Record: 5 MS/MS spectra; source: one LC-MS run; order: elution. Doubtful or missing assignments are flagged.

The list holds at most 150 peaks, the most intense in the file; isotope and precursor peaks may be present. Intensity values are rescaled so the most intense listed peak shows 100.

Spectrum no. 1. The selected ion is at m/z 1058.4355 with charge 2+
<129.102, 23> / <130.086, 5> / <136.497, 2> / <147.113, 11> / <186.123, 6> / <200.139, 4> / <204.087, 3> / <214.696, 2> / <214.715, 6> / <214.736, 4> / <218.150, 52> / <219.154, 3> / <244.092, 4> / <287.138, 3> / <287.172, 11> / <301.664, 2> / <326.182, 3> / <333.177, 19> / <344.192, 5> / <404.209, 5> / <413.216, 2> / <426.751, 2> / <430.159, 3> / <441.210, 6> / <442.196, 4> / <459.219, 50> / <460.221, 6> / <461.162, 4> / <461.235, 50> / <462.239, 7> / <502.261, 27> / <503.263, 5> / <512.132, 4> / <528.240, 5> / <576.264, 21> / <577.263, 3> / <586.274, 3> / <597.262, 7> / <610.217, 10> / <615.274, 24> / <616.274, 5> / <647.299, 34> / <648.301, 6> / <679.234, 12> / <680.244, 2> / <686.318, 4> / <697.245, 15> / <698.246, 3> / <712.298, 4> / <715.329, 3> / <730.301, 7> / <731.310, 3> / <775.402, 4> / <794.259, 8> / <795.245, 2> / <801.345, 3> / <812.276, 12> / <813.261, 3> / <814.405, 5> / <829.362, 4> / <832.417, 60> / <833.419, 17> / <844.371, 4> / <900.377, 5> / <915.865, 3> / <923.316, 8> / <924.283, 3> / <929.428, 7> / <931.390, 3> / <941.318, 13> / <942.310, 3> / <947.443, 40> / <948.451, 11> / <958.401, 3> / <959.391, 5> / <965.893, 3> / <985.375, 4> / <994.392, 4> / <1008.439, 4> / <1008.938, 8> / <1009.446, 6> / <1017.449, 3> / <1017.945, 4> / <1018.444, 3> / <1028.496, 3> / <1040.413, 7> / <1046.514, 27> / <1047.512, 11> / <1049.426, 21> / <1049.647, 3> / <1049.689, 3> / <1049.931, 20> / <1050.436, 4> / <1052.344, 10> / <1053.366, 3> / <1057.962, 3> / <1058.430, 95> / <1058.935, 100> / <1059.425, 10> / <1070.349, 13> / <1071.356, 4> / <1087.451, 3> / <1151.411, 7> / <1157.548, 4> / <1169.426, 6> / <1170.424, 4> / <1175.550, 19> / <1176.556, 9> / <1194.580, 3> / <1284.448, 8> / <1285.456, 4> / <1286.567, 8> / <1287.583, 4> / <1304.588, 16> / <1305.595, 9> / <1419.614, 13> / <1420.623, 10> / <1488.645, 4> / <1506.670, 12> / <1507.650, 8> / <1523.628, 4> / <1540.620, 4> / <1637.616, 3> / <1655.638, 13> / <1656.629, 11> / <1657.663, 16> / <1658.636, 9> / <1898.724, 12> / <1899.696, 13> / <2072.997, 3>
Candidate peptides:
1. KGTGDC[+47.9847]SDEEVDGKADGADAK, 0.40
2. something unlisted, 0.60
Annotation: 129.102 is y1-H2O | 130.086 is y1-NH3 | 147.113 is y1 | 186.123 is b2 | 200.139 is y2-H2O | 218.150 is y2 | 219.154 is y2 13C | 244.092 is internal-ADG | 287.172 is b3 | 326.182 is b4-H2O | 333.177 is y3 | 344.192 is b4 | 404.209 is y4 | 441.210 is b5-H2O | 442.196 is b5-NH3 | 459.219 is b5 | 460.221 is b5 13C | 461.235 is y5 | 462.239 is y5 13C | 576.264 is y6 | 577.263 is y6 13C | 610.217 is b6 | 647.299 is y7 | 648.301 is y7 13C | 679.234 is b7-H2O | 680.244 is b7-H2O 13C | 697.245 is b7 | 698.246 is b7 13C | 775.402 is y8 | 794.259 is b8-H2O | 795.245 is b8-NH3 | 812.276 is b8 | 814.405 is y9-H2O | 832.417 is y9 | 833.419 is y9 13C | 923.316 is b9-H2O | 924.283 is b9-NH3 | 929.428 is y10-H2O | 941.318 is b9 | 947.443 is y10 | 948.451 is y10 13C | 965.893 is y19^2 | 985.375 is b20^2 | 994.392 is y20^2 | 1028.496 is y11-H2O | 1046.514 is y11 | 1047.512 is y11 13C | 1049.426 is prec-H2O^2 | 1049.931 is prec-H2O^2 13C | 1050.436 is prec-H2O^2 13C2 | 1052.344 is b10-H2O | 1058.430 is prec^2 | 1058.935 is prec^2 13C | 1070.349 is b10 | 1071.356 is b10 13C | 1151.411 is b11-H2O | 1157.548 is y12-H2O | 1169.426 is b11 | 1170.424 is b11 13C | 1175.550 is y12 | 1176.556 is y12 13C | 1284.448 is b12 | 1285.456 is b12 13C | 1286.567 is y13-H2O | 1304.588 is y13 | 1305.595 is y13 13C | 1419.614 is y14 | 1420.623 is y14 13C | 1488.645 is y15-H2O | 1506.670 is y15 | 1540.620 is b15 | 1637.616 is b16-H2O | 1655.638 is b16 | 1656.629 is b16 13C | 1657.663 is y16 | 1898.724 is b19

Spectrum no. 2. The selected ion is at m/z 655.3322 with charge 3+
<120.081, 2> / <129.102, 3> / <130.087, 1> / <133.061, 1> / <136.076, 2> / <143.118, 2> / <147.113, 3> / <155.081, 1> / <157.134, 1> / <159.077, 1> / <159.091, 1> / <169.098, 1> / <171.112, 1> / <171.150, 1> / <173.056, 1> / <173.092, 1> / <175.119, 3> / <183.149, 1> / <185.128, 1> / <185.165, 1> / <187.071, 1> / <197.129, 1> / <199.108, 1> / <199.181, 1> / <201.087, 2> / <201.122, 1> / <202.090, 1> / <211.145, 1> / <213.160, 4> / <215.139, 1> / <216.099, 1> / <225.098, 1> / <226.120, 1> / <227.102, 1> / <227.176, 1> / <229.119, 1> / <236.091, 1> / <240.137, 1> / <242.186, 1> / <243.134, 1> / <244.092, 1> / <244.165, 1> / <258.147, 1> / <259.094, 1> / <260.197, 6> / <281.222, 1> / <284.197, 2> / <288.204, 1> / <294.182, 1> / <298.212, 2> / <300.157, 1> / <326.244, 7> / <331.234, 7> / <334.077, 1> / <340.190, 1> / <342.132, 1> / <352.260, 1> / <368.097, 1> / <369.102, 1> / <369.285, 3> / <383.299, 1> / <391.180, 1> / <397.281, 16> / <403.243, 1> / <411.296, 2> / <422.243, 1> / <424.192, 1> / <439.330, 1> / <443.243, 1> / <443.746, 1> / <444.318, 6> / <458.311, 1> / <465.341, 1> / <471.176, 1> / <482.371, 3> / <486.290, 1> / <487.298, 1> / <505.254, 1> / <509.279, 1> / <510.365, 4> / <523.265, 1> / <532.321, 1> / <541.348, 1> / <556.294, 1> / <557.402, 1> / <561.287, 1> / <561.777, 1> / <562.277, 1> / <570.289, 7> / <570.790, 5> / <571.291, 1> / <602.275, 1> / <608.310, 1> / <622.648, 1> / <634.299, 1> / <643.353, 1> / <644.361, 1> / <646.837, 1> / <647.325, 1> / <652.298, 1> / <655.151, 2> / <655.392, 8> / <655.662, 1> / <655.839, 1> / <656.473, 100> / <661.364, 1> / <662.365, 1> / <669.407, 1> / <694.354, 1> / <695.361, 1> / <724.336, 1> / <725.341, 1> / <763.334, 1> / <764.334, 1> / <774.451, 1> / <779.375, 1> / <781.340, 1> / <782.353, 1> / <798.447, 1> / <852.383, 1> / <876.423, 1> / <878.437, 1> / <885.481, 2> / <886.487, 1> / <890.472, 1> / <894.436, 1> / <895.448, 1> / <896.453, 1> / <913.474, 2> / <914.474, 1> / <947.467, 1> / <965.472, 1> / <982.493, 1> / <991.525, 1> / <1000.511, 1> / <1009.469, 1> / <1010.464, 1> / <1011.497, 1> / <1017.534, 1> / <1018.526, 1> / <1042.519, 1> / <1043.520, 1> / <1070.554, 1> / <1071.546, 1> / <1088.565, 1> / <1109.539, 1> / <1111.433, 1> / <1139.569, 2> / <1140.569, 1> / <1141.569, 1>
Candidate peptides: no reliable match

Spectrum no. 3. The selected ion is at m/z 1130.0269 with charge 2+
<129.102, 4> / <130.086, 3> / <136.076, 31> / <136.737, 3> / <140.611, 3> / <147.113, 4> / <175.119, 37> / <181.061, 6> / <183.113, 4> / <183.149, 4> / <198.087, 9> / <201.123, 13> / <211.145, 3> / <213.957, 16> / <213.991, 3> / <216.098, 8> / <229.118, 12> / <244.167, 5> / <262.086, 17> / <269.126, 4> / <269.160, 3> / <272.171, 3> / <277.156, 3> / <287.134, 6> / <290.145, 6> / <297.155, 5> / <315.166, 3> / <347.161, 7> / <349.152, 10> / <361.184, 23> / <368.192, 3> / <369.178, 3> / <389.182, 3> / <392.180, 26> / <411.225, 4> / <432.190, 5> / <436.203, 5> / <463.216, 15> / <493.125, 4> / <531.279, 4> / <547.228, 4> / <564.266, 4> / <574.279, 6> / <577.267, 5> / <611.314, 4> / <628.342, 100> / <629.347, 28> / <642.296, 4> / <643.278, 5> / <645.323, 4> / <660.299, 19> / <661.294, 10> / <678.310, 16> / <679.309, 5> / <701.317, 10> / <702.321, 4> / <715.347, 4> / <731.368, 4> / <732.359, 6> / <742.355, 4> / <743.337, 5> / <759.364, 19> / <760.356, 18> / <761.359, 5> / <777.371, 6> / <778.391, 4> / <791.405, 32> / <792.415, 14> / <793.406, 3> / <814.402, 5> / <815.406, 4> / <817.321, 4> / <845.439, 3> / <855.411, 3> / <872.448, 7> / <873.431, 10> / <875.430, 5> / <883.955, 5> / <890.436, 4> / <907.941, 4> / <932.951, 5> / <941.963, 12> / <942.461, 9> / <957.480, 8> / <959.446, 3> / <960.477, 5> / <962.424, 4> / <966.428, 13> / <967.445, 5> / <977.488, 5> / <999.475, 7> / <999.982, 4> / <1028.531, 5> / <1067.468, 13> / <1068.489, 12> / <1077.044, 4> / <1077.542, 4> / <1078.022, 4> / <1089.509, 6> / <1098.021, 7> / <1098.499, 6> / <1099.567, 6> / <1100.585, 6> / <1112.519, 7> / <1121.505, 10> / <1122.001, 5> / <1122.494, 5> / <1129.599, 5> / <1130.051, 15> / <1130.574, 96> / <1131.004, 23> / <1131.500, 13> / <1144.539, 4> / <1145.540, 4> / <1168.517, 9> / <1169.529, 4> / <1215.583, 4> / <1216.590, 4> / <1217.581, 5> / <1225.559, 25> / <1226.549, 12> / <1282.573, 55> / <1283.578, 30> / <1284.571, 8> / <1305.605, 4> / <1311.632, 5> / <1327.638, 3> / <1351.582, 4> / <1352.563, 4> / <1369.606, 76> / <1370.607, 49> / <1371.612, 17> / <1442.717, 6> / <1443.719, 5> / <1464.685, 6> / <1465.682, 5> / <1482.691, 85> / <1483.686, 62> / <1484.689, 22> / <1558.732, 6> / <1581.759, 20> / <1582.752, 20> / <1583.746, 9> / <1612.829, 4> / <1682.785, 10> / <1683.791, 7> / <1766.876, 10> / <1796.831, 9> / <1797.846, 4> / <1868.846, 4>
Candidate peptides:
1. DLYANTVLSGGTT(fo)M(ox)YPGIADR, 0.45
2. DLYANTVLSGGTT(fo)M(ox)YPGLADR, 0.45
3. something unlisted, 0.10
Annotation (best match): 136.076 is immonium Y | 175.119 is y1 | 198.087 is internal-NT-H2O | 201.123 is a2 | 216.098 is internal-NT | 229.118 is b2 | 269.126 is internal-ANT-H2O | 277.156 is internal-LY | 287.134 is internal-ANT | 290.145 is y2 | 297.155 is internal-NTV-H2O | 315.166 is internal-NTV | 349.152 is internal-YAN | 361.184 is y3 | 392.180 is b3 | 463.216 is b4 | 531.279 is y5 | 577.267 is b5 | 611.314 is y6-NH3 | 628.342 is y6 | 629.347 is y6 13C | 660.299 is b6-H2O | 661.294 is b6-NH3 | 678.310 is b6 | 679.309 is b6 13C | 759.364 is b7-H2O | 760.356 is b7-NH3 | 761.359 is b7-NH3 13C | 777.371 is b7 | 791.405 is y7 | 792.415 is y7 13C | 872.448 is b8-H2O | 873.431 is b8-NH3 | 960.477 is b9-NH3 | 977.488 is b9 | 1067.468 is y9 | 1121.505 is prec-NH3^2 | 1122.001 is prec-NH3^2 13C | 1122.494 is prec-NH3^2 13C2 | 1168.517 is y10 | 1169.529 is y10 13C | 1225.559 is y11 | 1282.573 is y12 | 1283.578 is y12 13C | 1284.571 is y12 13C2 | 1305.605 is y13-CH4SO | 1351.582 is y13-H2O | 1352.563 is y13-NH3 | 1369.606 is y13 | 1370.607 is y13 13C | 1371.612 is y13 13C2 | 1464.685 is y14-H2O | 1465.682 is y14-H2O 13C | 1482.691 is y14 | 1483.686 is y14 13C | 1484.689 is y14 13C2 | 1581.759 is y15 | 1582.752 is y15 13C | 1583.746 is y15 13C2 | 1682.785 is y16 | 1683.791 is y16 13C | 1796.831 is y17 | 1797.846 is y17 13C

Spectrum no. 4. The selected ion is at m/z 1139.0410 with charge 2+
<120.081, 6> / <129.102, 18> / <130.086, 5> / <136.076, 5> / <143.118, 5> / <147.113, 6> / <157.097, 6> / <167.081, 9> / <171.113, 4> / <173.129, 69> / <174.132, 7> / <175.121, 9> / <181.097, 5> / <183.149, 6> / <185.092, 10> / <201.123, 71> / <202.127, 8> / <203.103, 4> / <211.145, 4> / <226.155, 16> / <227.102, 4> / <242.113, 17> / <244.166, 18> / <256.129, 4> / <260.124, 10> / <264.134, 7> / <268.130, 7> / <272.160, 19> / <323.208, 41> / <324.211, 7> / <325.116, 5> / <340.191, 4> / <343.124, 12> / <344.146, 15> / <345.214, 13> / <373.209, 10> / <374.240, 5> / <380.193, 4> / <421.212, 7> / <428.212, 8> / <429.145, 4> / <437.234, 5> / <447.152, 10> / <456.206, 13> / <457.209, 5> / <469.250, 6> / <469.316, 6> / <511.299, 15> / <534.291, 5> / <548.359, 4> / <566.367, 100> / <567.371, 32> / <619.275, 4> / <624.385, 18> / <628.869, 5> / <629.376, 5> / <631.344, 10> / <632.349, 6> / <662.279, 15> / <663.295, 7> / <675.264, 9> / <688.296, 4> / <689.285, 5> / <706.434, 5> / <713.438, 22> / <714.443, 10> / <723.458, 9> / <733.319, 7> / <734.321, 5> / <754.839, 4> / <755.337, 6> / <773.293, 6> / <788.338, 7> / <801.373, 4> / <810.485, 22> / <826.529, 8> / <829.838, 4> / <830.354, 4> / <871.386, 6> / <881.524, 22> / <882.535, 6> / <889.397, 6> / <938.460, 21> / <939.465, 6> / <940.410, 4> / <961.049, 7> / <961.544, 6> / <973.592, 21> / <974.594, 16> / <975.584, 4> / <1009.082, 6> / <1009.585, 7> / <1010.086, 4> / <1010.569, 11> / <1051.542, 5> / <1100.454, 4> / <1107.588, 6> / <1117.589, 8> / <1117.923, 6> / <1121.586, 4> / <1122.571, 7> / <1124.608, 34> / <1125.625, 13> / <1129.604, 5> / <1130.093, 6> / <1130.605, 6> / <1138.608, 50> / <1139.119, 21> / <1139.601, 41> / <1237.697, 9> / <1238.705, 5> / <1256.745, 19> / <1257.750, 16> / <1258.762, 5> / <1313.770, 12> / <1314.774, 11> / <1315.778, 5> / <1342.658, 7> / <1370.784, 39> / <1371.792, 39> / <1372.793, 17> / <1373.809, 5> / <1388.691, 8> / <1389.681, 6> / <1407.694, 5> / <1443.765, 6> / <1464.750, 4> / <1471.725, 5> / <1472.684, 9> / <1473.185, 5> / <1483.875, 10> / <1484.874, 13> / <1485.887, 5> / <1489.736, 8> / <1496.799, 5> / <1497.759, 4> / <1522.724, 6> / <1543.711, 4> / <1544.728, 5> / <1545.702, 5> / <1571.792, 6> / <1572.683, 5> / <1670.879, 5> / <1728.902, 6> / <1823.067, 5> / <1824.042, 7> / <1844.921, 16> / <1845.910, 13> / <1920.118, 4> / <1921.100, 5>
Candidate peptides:
1. VEDMAELTC[+47.9847]LNEASVLHNLK, 0.40
2. something unlisted, 0.60
Annotation: 129.102 is y1-H2O | 130.086 is y1-NH3 | 147.113 is y1 | 201.123 is a2 | 202.127 is a2 13C | 344.146 is b3 | 374.240 is y3 | 428.212 is internal-LNEA | 447.152 is internal-EDMA | 511.299 is y4 | 624.385 is y5 | 675.264 is b6 | 706.434 is y6-NH3 | 723.458 is y6 | 810.485 is y7 | 871.386 is b8-H2O | 881.524 is y8 | 889.397 is b8 | 1010.569 is y9 | 1107.588 is y10-NH3 | 1124.608 is y10 | 1237.697 is y11 | 1238.705 is y11 13C | 1388.691 is y12 | 1471.725 is y13-H2O | 1489.736 is y13

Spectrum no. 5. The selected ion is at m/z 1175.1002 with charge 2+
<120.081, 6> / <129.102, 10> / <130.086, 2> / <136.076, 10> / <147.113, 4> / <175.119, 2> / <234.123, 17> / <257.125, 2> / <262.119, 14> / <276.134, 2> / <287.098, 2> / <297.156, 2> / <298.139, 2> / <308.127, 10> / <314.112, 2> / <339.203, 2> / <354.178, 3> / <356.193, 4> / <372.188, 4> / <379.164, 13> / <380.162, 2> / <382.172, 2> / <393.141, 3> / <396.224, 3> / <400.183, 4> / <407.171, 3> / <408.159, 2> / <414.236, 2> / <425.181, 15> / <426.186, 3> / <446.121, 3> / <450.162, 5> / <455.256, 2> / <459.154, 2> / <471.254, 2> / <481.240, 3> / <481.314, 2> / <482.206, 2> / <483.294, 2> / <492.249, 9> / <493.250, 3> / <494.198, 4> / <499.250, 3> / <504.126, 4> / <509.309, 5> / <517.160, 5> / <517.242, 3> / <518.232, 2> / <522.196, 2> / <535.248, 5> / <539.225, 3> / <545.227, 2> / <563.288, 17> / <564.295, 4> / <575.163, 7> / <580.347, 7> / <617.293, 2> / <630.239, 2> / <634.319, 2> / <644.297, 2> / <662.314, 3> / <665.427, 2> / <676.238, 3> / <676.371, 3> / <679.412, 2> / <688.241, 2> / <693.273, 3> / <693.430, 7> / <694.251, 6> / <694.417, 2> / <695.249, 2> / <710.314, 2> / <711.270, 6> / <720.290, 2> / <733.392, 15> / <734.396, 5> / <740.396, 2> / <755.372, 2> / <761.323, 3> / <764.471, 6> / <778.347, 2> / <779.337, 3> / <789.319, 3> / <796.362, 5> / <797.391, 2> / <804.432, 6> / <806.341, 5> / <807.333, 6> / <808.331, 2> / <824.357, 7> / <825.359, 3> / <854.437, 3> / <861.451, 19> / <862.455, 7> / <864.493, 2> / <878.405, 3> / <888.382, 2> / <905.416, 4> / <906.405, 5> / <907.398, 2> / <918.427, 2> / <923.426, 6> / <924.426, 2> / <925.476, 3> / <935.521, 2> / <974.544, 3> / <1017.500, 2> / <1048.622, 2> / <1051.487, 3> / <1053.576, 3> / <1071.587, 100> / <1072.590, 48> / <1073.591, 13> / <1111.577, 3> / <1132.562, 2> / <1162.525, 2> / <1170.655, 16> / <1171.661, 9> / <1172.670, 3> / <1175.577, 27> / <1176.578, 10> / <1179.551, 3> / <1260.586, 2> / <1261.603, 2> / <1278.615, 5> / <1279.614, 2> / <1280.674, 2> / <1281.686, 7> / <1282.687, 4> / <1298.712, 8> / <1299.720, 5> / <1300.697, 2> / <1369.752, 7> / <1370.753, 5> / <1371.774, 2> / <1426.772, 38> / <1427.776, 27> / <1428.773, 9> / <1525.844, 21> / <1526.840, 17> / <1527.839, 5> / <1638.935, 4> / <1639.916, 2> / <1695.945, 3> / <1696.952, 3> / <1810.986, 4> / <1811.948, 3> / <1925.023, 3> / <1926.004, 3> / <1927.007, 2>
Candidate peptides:
1. NFYGGN[+0.9840]GIVGAQVPLGAGIALAC[+58.0055]K, 0.90
Annotation: 120.081 is immonium F | 129.102 is y1-H2O | 130.086 is y1-NH3 | 136.076 is immonium Y | 147.113 is y1 | 234.123 is a2 | 257.125 is internal-GAQ | 262.119 is b2 | 287.098 is internal-GGN[+0.9840]G | 308.127 is y2 | 339.203 is internal-PLGA | 356.193 is internal-VGAQ | 379.164 is y3 | 393.141 is internal-YGGN[+0.9840] | 396.224 is internal-AQVP | 407.171 is b3-H2O | 408.159 is b3-NH3 | 425.181 is b3 | 426.186 is b3 13C | 482.206 is b4 | 492.249 is y4 | 493.250 is y4 13C | 509.309 is internal-PLGAGI | 522.196 is b5-NH3 | 539.225 is b5 | 563.288 is y5 | 564.295 is y5 13C | 676.371 is y6 | 694.251 is b7-NH3 | 695.249 is b7-NH3 13C | 711.270 is b7 | 733.392 is y7 | 734.396 is y7 13C | 796.362 is a8 | 804.432 is y8 | 806.341 is b8-H2O | 807.333 is b8-NH3 | 808.331 is b8-NH3 13C | 824.357 is b8 | 825.359 is b8 13C | 861.451 is y9 | 862.455 is y9 13C | 905.416 is b9-H2O | 906.405 is b9-NH3 | 923.426 is b9 | 924.426 is b9 13C | 974.544 is y10 | 1051.487 is b11 | 1071.587 is y11 | 1072.590 is y11 13C | 1073.591 is y11 13C2 | 1162.525 is b12-NH3 | 1170.655 is y12 | 1171.661 is y12 13C | 1172.670 is y12 13C2 | 1179.551 is b12 | 1278.615 is b13 | 1279.614 is b13 13C | 1281.686 is y13-NH3 | 1282.687 is y13-NH3 13C | 1298.712 is y13 | 1299.720 is y13 13C | 1369.752 is y14 | 1370.753 is y14 13C | 1426.772 is y15 | 1427.776 is y15 13C | 1428.773 is y15 13C2 | 1525.844 is y16 | 1526.840 is y16 13C | 1527.839 is y16 13C2 | 1638.935 is y17 | 1695.945 is y18 | 1696.952 is y18 13C | 1810.986 is y19 | 1925.023 is y21

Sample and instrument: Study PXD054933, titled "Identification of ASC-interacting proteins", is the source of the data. Species: Mus musculus. Recorded for this sample: material: bone marrow-derived macrophages; genotype: wild type; treatment: LPS plus ATP; dose: LPS 500 ng/mL, ATP 5 mM; extract: anti-ASC immunoprecipitation. The sample was digested using trypsin. Fragmentation was carried out by HCD, with Q Exactive HF as the instrument.